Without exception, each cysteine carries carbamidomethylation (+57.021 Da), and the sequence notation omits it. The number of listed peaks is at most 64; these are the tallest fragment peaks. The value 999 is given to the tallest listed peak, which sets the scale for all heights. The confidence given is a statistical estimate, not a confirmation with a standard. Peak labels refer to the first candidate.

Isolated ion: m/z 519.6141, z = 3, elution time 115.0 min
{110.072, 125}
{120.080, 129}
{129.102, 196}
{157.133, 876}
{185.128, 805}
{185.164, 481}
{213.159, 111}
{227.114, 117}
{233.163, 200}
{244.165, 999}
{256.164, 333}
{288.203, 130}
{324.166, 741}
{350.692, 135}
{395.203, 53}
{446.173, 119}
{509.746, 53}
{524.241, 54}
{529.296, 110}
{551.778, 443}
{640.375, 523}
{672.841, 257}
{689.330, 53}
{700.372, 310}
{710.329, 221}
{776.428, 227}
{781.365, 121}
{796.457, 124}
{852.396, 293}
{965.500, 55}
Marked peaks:
288.203  y_2 +LR
700.372  y_5 +PWE
350.692  y_5 2+
965.500  y_8 +GAH
551.778  y_9 2+ +H
672.841  y_11 2+ +LE
213.159  b_2 +IV
185.164  a_2
110.072  immonium H
Plausible peptides:
#1 IVLEHGAHPWELR, probability 0.90
Mods: none; Molecular formula: C72H109N21O18; Monoisotopic mass: 1555.8259 Da; Matched intensity: 24%; From protein: JmjC domain-containing protein (PP_4017, Q88FR6); Location: 61-73; Protein's organism: Pseudomonas putida; Neutral mass: 1555.820 Da; Stretches of unproven order: I1-V2, L3-E4, G6-H8, P9-E11, L12-R13
Apparently also in the isolation window: ALAAWEAPHA, 2+, precursor 518.76. Ions: b_2 185.128, y_2 227.114, b_3 256.164, y_3 324.166, y_4 395.203, y_5 524.241, y_7 781.365, y_8 852.396

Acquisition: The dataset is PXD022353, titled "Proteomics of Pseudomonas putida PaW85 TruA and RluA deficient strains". The sample was taken from Pseudomonas putida KT2440. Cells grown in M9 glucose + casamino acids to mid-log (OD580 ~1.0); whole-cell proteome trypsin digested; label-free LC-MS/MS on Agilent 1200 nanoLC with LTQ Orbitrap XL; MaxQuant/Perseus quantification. The sample: strain: PaW85 (KT2440 isogenic); material: whole cells; genotype: rluA deletion; medium: M9 glucose + casamino acids; time: mid-log phase. Enzyme: trypsin. The instrument was LTQ Orbitrap XL.